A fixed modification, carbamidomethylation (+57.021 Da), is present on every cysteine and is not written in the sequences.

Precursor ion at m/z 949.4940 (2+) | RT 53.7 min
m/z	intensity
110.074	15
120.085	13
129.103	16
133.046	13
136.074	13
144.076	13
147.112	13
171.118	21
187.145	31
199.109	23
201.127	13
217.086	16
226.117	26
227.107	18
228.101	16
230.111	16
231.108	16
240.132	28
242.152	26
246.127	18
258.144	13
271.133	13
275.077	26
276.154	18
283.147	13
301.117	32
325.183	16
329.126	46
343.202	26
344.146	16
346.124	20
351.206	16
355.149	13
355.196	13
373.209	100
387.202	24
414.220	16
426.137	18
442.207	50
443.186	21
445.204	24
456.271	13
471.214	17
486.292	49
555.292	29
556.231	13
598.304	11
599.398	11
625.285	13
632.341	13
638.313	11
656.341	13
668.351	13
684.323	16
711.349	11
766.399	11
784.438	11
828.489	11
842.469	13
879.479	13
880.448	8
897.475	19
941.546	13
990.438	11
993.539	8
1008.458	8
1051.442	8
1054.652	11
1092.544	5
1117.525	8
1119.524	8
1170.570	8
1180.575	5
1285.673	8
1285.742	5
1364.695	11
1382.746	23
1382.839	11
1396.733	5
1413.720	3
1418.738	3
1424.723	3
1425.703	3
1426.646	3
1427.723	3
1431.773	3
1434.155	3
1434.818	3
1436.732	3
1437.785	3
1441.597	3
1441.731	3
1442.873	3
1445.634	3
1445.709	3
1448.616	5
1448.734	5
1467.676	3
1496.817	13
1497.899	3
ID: GIACNPACLITQLLPEK (confidence 99%)
Elemental formula: C82H140N22O25S2; Theoretical neutral mass: 1896.9801 Da; Explained intensity: 27%; Bonds covered: 11 of 16
Fragment matches:
  129.103 y1-H2O
  147.112 y1
  242.152 b3
  258.144 y2-H2O
  276.154 y2
  329.126 internal PAC
  355.196 y3-H2O
  373.209 y3
  486.292 y4
  656.341 internal PACLIT
  684.323 b7
  828.489 y7
  1054.652 y9
  1285.742 y11
  1382.746 y12
  1496.817 y13

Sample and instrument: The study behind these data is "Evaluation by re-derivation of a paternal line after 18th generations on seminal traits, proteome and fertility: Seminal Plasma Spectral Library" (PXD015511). Derived from Oryctolagus cuniculus. Experimental condition: strain: paternal line R; material: seminal plasma; extract: 1D SDS-PAGE gel slices, in-gel trypsin digest. Digest: trypsin. For these measurements the instrument was TripleTOF 5600.